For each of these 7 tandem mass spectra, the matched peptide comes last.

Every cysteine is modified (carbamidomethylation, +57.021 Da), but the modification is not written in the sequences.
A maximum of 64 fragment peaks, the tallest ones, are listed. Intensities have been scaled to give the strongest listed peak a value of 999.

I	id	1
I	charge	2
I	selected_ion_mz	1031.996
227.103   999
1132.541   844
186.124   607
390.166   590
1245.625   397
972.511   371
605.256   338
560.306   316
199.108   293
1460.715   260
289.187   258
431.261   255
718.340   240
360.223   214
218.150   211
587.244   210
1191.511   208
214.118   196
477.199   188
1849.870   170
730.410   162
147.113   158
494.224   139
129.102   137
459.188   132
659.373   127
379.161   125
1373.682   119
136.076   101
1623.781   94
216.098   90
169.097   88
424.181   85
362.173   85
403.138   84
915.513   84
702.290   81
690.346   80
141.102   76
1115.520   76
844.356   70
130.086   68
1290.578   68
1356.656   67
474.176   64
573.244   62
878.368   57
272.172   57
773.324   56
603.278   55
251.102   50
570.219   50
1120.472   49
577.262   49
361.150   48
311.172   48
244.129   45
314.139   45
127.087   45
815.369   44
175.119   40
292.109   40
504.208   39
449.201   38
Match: NVPEYSQICGGQAVEAAAAK (99%)
Peak assignments:
m/z 147.113: y1
m/z 218.150: y2
m/z 289.187: y3
m/z 360.223: y4
m/z 431.261: y5
m/z 560.306: y6
m/z 659.373: y7
m/z 730.410: y8
m/z 972.511: y11
m/z 1132.541: y12
m/z 1245.625: y13
m/z 1373.682: y14
m/z 1460.715: y15
m/z 1623.781: y16
m/z 1849.870: y18
m/z 214.118: b2
m/z 311.172: b3
m/z 603.278: b5
m/z 129.102: y1-18
m/z 130.086: y1-17
m/z 1115.520: y12-17
m/z 1356.656: y14-17
m/z 186.124: a2
m/z 199.108: int. PE-28
m/z 216.098: int. SQ
m/z 227.103: int. PE
m/z 251.102: int. YS
m/z 361.150: int. YSQ-18
m/z 379.161: int. YSQ
m/z 390.166: int. PEY
m/z 403.138: int. CGGQ
m/z 477.199: int. PEYS
m/z 605.256: int. PEYSQ
m/z 718.340: int. PEYSQI
m/z 136.076: immonium Y

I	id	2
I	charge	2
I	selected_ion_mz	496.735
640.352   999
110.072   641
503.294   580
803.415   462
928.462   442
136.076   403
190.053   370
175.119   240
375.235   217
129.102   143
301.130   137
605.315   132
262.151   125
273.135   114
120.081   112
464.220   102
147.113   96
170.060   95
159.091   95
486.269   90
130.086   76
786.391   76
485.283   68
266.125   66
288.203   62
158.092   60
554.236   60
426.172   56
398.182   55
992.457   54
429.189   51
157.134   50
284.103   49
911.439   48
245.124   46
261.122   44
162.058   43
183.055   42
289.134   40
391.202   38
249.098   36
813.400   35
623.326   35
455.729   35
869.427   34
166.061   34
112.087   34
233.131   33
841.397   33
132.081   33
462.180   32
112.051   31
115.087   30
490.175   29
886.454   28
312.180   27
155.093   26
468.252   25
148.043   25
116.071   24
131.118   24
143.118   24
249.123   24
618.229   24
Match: [Acetyl]-M[Oxidation]YHQLSR (99%)
Peak assignments:
m/z 175.119: y1
m/z 262.151: y2
m/z 375.235: y3
m/z 503.294: y4
m/z 640.352: y5
m/z 803.415: y6
m/z 190.053: b1
m/z 490.175: b3
m/z 618.229: b4
m/z 158.092: y1-17
m/z 245.124: y2-17
m/z 485.283: y4-18
m/z 486.269: y4-17
m/z 623.326: y5-17
m/z 786.391: y6-17
m/z 554.236: b4-64
m/z 162.058: a1
m/z 462.180: a3
m/z 992.457: p
m/z 266.125: int. HQ
m/z 273.135: int. YH-28
m/z 301.130: int. YH
m/z 429.189: int. YHQ
m/z 110.072: immonium H
m/z 112.087: immonium R-17
m/z 136.076: immonium Y

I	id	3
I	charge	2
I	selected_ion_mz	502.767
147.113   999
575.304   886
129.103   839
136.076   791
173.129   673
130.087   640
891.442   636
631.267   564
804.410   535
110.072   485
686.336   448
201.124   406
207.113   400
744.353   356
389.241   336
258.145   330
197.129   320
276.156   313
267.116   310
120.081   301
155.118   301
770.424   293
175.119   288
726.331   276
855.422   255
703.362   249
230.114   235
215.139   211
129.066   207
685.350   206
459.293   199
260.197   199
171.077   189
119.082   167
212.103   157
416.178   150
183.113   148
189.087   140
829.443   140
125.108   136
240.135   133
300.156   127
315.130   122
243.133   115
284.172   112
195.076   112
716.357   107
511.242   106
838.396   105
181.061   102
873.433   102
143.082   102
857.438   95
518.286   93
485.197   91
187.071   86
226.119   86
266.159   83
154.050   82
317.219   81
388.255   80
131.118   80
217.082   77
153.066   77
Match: LSTQGEIEK (99%)
Peak assignments:
m/z 147.113: y1
m/z 276.156: y2
m/z 389.241: y3
m/z 518.286: y4
m/z 575.304: y5
m/z 703.362: y6
m/z 804.410: y7
m/z 891.442: y8
m/z 201.124: b2
m/z 129.103: y1-18
m/z 130.087: y1-17
m/z 258.145: y2-18
m/z 685.350: y6-18
m/z 686.336: y6-17
m/z 873.433: y8-18
m/z 183.113: b2-18
m/z 173.129: a2
m/z 171.077: int. ST-18
m/z 187.071: int. GE
m/z 189.087: int. ST
m/z 212.103: int. TQ-18
m/z 215.139: int. EI-28
m/z 230.114: int. TQ
m/z 243.133: int. EI
m/z 300.156: int. GEI
m/z 315.130: int. QGE
m/z 416.178: int. TQGE

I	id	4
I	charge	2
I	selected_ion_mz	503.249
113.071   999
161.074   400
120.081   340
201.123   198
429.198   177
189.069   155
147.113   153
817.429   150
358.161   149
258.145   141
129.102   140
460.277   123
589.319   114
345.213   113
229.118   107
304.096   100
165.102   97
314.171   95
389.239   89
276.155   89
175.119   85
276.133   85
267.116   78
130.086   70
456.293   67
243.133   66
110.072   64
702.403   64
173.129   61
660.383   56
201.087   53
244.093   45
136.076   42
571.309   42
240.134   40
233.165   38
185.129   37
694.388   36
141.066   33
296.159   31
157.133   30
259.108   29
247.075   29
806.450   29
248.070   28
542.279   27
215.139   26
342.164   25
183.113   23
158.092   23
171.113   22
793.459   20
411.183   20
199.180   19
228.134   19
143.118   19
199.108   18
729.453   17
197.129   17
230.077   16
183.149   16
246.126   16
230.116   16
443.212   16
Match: GMDIEALEK (99%)
Peak assignments:
m/z 147.113: y1
m/z 276.155: y2
m/z 389.239: y3
m/z 460.277: y4
m/z 589.319: y5
m/z 702.403: y6
m/z 817.429: y7
m/z 189.069: b2
m/z 304.096: b3
m/z 129.102: y1-18
m/z 130.086: y1-17
m/z 258.145: y2-18
m/z 571.309: y5-18
m/z 161.074: a2
m/z 296.159: int. IEA-18
m/z 314.171: int. IEA
m/z 358.161: int. DIE
m/z 429.198: int. DIEA
m/z 443.212: int. EALE

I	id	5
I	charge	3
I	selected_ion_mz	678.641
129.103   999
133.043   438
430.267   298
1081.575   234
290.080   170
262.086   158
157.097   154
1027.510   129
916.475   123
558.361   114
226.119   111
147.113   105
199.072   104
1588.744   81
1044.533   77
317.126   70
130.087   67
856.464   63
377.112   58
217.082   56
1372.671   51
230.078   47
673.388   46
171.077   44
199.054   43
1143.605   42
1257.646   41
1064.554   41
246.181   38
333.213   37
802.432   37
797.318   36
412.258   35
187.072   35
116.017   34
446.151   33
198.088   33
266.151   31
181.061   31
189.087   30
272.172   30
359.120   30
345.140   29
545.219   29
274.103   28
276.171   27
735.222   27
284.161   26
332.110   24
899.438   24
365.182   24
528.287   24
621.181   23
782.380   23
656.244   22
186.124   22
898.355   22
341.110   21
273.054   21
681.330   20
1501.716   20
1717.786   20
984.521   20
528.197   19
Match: GVCESEDNVQNEDKPSVK (99%)
Peak assignments:
m/z 147.113: y1
m/z 246.181: y2
m/z 333.213: y3
m/z 430.267: y4
m/z 558.361: y5
m/z 673.388: y6
m/z 802.432: y7
m/z 916.475: y8
m/z 1044.533: y9
m/z 1143.605: y10
m/z 1257.646: y11
m/z 1372.671: y12
m/z 1501.716: y13
m/z 1588.744: y14
m/z 1717.786: y15
m/z 157.097: b2
m/z 317.126: b3
m/z 130.087: y1-17
m/z 412.258: y4-18
m/z 1027.510: y9-17
m/z 129.103: a2
m/z 189.087: int. ES-28
m/z 199.072: int. ES-18
m/z 217.082: int. ES
m/z 230.078: int. DN
m/z 262.086: int. CE-28
m/z 266.151: int. PSV-18
m/z 284.161: int. PSV
m/z 290.080: int. CE
m/z 332.110: int. SED
m/z 341.110: int. EDN-18
m/z 359.120: int. EDN
m/z 377.112: int. CES
m/z 446.151: int. SEDN
m/z 133.043: immonium C(cam)

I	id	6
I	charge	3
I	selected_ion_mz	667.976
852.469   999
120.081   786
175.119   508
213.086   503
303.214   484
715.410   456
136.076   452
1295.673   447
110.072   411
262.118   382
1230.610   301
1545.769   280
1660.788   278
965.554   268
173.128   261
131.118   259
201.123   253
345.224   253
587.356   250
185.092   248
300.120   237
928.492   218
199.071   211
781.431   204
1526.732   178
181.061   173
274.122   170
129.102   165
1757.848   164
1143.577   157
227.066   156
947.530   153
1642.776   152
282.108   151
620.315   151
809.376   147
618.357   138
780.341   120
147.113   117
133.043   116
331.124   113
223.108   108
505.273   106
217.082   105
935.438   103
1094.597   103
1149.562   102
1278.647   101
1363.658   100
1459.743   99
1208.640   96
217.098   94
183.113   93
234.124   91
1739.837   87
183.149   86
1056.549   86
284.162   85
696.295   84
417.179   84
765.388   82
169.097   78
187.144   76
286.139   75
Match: EDPDSYSNEIHQLEGLR (99%)
Peak assignments:
m/z 175.119: y1
m/z 345.224: y3
m/z 587.356: y5
m/z 715.410: y6
m/z 852.469: y7
m/z 965.554: y8
m/z 1094.597: y9
m/z 1208.640: y10
m/z 1295.673: y11
m/z 1545.769: y13
m/z 1660.788: y14
m/z 1757.848: y15
m/z 1278.647: y11-17
m/z 1642.776: y14-18
m/z 1739.837: y15-18
m/z 227.066: b2-18
m/z 217.082: a2
m/z 185.092: int. DP-28
m/z 213.086: int. DP
m/z 282.108: int. PDS-18
m/z 300.120: int. PDS
m/z 331.124: int. SNE
m/z 110.072: immonium H
m/z 136.076: immonium Y

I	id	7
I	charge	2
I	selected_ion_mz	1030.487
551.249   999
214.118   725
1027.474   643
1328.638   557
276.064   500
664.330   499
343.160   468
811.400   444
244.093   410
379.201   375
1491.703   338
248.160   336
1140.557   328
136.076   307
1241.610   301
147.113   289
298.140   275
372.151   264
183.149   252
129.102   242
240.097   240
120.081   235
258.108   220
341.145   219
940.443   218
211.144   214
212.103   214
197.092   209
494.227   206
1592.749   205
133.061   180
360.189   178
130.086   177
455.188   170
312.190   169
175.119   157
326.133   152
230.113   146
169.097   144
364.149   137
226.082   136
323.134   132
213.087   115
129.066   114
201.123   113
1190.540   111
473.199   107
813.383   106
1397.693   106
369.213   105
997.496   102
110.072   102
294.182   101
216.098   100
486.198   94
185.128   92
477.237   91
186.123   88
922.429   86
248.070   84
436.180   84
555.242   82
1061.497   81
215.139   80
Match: DCLPLTGIETFSFGM[Oxidation]EVK (90%)
Peak assignments:
m/z 147.113: y1
m/z 813.383: y7
m/z 1061.497: y9
m/z 1190.540: y10
m/z 276.064: b2
m/z 486.198: b4
m/z 129.102: y1-18
m/z 130.086: y1-17
m/z 997.496: y9-64
m/z 1397.693: y13-64
m/z 248.070: a2
m/z 120.081: immonium F

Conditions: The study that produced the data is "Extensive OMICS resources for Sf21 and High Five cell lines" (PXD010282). Species in the dataset: Spodoptera frugiperda and Trichoplusia ni. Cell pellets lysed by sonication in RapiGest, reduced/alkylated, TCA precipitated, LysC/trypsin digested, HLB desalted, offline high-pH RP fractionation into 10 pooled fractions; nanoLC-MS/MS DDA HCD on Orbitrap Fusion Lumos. Digestion was done with trypsin. Peaks come from MaxQuant's processed lists, in which most multiply charged fragments are given as 1+.